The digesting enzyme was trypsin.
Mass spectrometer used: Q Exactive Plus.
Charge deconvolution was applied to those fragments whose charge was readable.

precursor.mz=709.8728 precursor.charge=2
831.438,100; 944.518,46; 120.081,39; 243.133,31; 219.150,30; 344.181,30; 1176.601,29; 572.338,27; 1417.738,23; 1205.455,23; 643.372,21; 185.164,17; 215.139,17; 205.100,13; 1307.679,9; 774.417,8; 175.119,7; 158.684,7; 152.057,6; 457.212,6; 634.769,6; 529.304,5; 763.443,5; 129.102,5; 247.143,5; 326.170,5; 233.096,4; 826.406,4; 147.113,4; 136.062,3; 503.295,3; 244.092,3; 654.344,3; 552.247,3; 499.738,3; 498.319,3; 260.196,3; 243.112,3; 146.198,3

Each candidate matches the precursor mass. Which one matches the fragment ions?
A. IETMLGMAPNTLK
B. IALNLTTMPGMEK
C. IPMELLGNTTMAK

Option A, IETMLGMAPNTLK. Matched b and y ions by option: 10 for A, 1 for B and 1 for C.

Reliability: confident
Ion assignments: y8 = 831.438, y9 = 944.518, b2 = 243.133, b3 = 344.181, y11 = 1176.601, y5 = 572.338, y6 = 643.372, a2 = 215.139, internal-TM-CO = 205.100, y7 = 774.417, b4-H2O = 457.212, y1-H2O = 129.102, b3-H2O = 326.170, internal-TM = 233.096, y1 = 147.113, y2 = 260.196